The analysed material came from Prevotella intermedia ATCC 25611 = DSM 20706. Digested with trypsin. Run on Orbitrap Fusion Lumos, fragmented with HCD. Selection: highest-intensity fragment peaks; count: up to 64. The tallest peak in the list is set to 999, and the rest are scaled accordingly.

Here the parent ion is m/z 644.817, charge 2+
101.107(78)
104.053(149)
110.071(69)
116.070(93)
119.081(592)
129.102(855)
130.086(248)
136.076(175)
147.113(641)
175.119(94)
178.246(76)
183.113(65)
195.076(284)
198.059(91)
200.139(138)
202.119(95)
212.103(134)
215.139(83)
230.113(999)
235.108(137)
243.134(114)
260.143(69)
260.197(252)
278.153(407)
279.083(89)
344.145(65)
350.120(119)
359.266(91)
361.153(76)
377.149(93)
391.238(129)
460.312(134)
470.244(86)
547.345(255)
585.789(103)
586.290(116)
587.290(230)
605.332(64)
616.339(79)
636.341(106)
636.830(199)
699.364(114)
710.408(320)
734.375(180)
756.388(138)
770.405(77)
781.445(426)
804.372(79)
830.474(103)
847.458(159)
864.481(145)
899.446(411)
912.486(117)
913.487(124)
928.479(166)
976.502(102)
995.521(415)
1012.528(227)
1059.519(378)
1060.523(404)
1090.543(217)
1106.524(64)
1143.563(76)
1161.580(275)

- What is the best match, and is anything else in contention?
  TQMM[+15.9949]AYSTVLK
Est. probability: 85%
Other contenders: TQM[+15.9949]MAYSTVLK 15%
The site of the modification is ambiguous.

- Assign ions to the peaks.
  {"y1": 147.113, "y2": 260.197, "y3": 359.266, "y4": 460.312, "y5": 547.345, "y6": 710.408, "y7": 781.445, "y8": 928.479, "y9": 1059.519, "b2": 230.113, "b3": 361.153, "y1-H2O": 129.102, "y1-NH3": 130.086, "y8-CH4SO": 864.481, "y9-CH4SO": 995.521, "b2-H2O": 212.103, "a2": 202.119, "int. MM[+15.9949]A": 350.120, "imm(K)": 101.107, "imm(M)": 104.053, "imm(Y)": 136.076, "y9 isotope": 1060.523}